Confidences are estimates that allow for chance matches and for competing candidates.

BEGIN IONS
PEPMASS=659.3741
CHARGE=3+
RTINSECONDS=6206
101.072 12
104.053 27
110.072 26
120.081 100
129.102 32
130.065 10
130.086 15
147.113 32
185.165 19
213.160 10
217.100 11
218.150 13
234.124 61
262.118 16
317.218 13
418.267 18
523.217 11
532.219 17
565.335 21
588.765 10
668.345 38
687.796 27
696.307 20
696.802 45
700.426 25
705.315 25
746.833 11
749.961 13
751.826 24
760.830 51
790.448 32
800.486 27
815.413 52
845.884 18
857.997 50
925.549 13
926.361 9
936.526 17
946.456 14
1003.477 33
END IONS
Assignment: NFDTVIIRNIPQFSLAK
Certainty: high
Lower-ranked matches: nothing close
Modified residues: none
Chemical formula: C91H146N24O25
Theoretical neutral mass: 1975.0891 Da
Precursor error: +5.8 ppm
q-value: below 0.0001
Source protein: AFG1-like ATPase (Afg1l, Q3V384)
Organism: Mus musculus
Residues whose order the peaks leave open: N1-F2, I6-I10, P11-Q12, S14-L15
Explained peaks:
m/z 101.072: imm. Q
m/z 120.081: imm. F
m/z 129.102: y1-H2O+
m/z 130.086: y1-NH3+
m/z 147.113: y1+
m/z 185.165: internal VI-CO
m/z 213.160: internal VI
m/z 218.150: y2+
m/z 234.124: a2+
m/z 262.118: b2+
m/z 418.267: y4+
m/z 565.335: y5+
m/z 700.426: y12++
m/z 749.961: y13++
m/z 790.448: y7+
m/z 800.486: y14++
m/z 857.997: y15++

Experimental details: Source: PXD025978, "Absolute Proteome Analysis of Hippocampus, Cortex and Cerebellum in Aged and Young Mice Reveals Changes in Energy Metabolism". The sample was prepared from Mus musculus. The sample: strain: C57BL/10J; extract: SDS lysate, MED FASP LysC and trypsin digest. Peptides were produced with trypsin as the protease. Mass spectrometer: Q Exactive HF. Fragmentation method: HCD.